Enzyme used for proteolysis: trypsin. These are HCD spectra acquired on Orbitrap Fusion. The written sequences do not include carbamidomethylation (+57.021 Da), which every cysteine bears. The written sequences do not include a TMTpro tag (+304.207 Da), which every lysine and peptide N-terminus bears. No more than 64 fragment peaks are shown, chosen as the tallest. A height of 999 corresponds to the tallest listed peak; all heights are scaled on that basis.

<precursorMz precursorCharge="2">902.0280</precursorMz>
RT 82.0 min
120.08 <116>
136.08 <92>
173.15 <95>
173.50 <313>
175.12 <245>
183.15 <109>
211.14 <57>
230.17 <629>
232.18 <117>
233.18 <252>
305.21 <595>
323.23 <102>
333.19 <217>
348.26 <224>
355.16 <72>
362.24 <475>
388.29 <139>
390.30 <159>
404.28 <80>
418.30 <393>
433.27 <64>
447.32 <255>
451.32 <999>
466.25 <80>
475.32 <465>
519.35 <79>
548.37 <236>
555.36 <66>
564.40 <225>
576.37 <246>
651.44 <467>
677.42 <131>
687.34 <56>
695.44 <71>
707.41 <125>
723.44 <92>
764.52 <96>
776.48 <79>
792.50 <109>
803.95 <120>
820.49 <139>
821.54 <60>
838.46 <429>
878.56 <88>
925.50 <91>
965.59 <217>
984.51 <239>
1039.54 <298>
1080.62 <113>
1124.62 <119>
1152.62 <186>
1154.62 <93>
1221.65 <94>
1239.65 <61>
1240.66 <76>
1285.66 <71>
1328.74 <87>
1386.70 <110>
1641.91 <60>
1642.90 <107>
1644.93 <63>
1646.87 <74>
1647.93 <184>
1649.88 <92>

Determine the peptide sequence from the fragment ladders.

Neutral precursor mass: 1802.041 Da, from m/z 902.0280 at charge 2+.

Reading the y ions from the C-terminus, with water plus a proton (19.018) as the start:
y1 451.32: +432.30 = K(+304.21)
y2 564.40: +113.08 = L/I
y3 651.44: +87.04 = S
y4 764.52: +113.08 = L/I
y5 821.54: +57.02 = G
y6 878.56: +57.02 = G
y7 965.59: +87.03 = S
y8 1080.62: +115.03 = D
y10 1328.74: +248.12 = possibly F + T
How far from the last y ion to MH+? 474.31 = possibly A + V, or G + L/I, after taking off the terminal +304.21

b ions: N-terminus first, starting mass one proton (1.007):
b1 362.24: +361.23 = G with the terminal +304.21
b2 475.32: +113.08 = L/I
b3 576.37: +101.05 = T
b4 723.44: +147.07 = F
b5 838.46: +115.02 = D
b6 925.50: +87.04 = S
b? 1039.54: +114.04 = perhaps N, or G + G
b? 1152.62: +113.08 = L/I
b? 1239.65: +87.03 = S
From the last b ion up to MH+ less water: 545.39 = possibly K(+304.21) + L/I

The spectrum is assigned to GITFDSGGISIK, calculated mass 1802.043 Da. Note that the steps do not separate L from I.

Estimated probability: 0.99
Fragment annotation:
451.32: y1
305.21: whole tag
362.24: b1
651.44: y3
475.32: b2
838.46: b5
1039.54: b8
447.32: a2
576.37: b3
548.37: a3
564.40: y2
965.59: y7
1152.62: b9
1124.62: a9
120.08: F immonium
1080.62: y8
764.52: y4
1221.65: b10-H2O
723.44: b4
925.50: b6
878.56: y6
1328.74: y10
1240.66: b10 isotope
695.44: a4
1239.65: b10
821.54: y5